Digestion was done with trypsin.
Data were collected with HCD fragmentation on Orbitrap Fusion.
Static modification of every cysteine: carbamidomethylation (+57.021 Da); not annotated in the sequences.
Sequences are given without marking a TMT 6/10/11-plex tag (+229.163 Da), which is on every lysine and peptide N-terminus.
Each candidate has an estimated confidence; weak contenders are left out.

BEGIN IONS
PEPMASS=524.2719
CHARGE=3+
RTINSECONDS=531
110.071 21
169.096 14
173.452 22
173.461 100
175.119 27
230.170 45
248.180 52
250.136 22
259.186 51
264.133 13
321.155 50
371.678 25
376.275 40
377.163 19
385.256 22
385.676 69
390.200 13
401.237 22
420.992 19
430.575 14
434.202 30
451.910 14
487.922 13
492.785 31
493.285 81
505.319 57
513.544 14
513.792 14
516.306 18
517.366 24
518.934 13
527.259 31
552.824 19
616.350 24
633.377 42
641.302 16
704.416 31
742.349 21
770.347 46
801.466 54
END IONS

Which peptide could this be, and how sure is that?
- CHNEPAQEK (99%)

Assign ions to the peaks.
| m/z | ion |
|---|---|
| 385.676 | b4++ |
| 505.319 | y2+ |
| 801.466 | y5+ |
| 321.155 | b3++ |
| 770.347 | b4+ |
| 230.170 | whole tag |
| 633.377 | y3+ |
| 376.275 | y1+ |
| 527.259 | b2+ |
| 704.416 | y4+ |
| 434.202 | b5++ |
| 616.350 | y3-NH3+ |
| 401.237 | y5++ |
| 742.349 | a4+ |
| 110.071 | H immonium |
| 377.163 | b4-NH3++ |
| 641.302 | b3+ |
| 169.096 | internal PA |
| 390.200 | b1+ |
| 264.133 | b2++ |

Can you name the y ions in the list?
y1, y2, y3, y4 and y5.

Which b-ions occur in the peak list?
b1, b2, b3, b4 and b5.

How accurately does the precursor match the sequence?
theoretical_mz=524.2731; error=-2.3 ppm.

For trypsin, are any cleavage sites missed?
The peptide contains none.